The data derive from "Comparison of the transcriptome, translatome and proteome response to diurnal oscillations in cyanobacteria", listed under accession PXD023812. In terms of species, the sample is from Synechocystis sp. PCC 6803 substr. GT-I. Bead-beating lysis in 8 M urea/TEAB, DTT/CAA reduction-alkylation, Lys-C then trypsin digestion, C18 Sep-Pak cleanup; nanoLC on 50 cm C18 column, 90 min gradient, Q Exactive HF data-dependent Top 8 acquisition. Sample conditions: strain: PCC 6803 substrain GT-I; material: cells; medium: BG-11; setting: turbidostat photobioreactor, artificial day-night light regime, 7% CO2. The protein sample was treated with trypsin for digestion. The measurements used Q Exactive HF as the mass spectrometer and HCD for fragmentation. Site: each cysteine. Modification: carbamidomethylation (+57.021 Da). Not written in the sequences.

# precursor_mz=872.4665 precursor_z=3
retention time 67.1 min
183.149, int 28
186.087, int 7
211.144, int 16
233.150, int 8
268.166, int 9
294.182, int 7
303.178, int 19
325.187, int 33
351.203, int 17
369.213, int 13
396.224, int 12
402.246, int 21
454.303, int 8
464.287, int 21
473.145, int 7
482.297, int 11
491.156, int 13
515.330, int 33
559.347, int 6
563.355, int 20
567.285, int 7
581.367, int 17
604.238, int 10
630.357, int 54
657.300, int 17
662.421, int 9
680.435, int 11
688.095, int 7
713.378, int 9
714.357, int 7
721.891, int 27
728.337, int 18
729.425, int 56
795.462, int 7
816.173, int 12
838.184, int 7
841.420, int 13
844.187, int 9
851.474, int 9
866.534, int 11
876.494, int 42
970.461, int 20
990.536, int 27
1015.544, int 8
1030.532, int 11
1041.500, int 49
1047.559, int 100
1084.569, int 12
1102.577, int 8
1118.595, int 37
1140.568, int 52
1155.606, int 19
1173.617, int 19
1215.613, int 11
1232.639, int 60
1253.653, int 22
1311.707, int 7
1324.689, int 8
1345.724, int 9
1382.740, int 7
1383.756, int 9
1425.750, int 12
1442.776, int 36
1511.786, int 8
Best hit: GPLTIVVDGYSAPINAGNFVDLVQR
Estimated confidence: near certain, 99%
Modified residues: none; Calculated mass: 2614.3755 Da; Precursor mass error: +0.8 ppm; Matched intensity: 73%; Bond coverage: 20 of 24; Protein: Putative thylakoid lumen peptidyl-prolyl cis-trans isomerase sll0408 (sll0408, Q55118); Location: 201-225; Protein's organism: Synechocystis sp.; Observed mass: 2614.378 Da; Order not shown by the fragments: G1-L3, G9-Y10, Q24-R25
Marked peaks:
y2: 303.178
y3: 402.246
y4: 515.330
y5: 630.357
y6: 729.425
y7: 876.494
y8: 990.536
y9: 1047.559
y10: 1118.595
y11: 1232.639
y12: 1345.724
y13: 1442.776
y13^2: 721.891
b3: 268.166
b4: 369.213
b5: 482.297
b6: 581.367
b7: 680.435
b8: 795.462
b10: 1015.544
b11: 1102.577
b12: 1173.617
b14: 1383.756
y9-NH3: 1030.532
y11-NH3: 1215.613
y13-NH3: 1425.750
y13-NH3^2: 713.378
b4-H2O: 351.203
b5-H2O: 464.287
b6-H2O: 563.355
b7-H2O: 662.421
b11-H2O: 1084.569
b12-H2O: 1155.606
a5: 454.303
PL-CO internal: 183.149
NA internal: 186.087
PL internal: 211.144
PIN internal: 325.187
APIN internal: 396.224
PINAGN internal: 567.285
Looks chimeric with: GDCSAIVAEIAGYFDR, 2+, precursor 872.40. Ions: b5 491.156, b6 604.238, y5 657.300, y6 728.337, y7 841.420, y8 970.461, y9 1041.500, y10 1140.568, y11 1253.653, y12 1324.689